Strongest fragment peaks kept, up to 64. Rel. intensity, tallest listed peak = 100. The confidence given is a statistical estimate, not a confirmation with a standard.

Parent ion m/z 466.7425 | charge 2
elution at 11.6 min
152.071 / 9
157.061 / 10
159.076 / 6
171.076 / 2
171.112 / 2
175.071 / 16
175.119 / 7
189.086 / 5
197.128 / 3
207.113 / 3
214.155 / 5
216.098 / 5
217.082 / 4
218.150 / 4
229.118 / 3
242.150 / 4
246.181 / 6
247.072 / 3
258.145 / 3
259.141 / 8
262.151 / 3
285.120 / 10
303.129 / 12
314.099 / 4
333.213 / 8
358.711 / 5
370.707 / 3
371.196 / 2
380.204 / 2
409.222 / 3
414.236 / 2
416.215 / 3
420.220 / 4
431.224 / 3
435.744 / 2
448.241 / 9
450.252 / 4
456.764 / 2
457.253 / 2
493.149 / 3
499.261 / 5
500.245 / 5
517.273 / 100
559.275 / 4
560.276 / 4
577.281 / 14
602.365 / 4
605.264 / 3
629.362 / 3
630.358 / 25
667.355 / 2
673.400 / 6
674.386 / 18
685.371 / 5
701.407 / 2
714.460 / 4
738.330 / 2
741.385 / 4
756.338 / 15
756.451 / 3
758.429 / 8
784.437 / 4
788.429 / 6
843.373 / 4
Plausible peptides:
1. SSQLPTGSR: 99%
Modifications: none
Monoisotopic mass: 931.4723 Da
Mass error: -2.0 ppm
Share of listed intensity explained: 53%
Cleavages seen: 6 of 8
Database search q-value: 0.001
Precursor neutral mass: 931.470 Da
Residues whose order the peaks leave open: T6-G7
Peak annotations: 517.27: y5, 630.36: y6, 175.07: b2, 303.13: b3, 157.06: b2-H2O, 285.12: b3-H2O, 259.14: y5++, 175.12: y1, 159.08: internal-TG, 500.25: y5-NH3, 499.26: y5-H2O, 216.10: internal-SQ, 214.16: internal-QL-CO, 242.15: internal-QL, 420.22: y4, 741.39: y7-NH3, 262.15: y2, 370.71: y7-H2O++, 416.22: b4, 371.20: y7-NH3++

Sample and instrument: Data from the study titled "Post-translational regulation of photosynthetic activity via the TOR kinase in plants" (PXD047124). Sample origin: Nicotiana benthamiana. Conditions of this sample: material: leaf. Digestion was done with trypsin. Instrument: Q Exactive, HCD.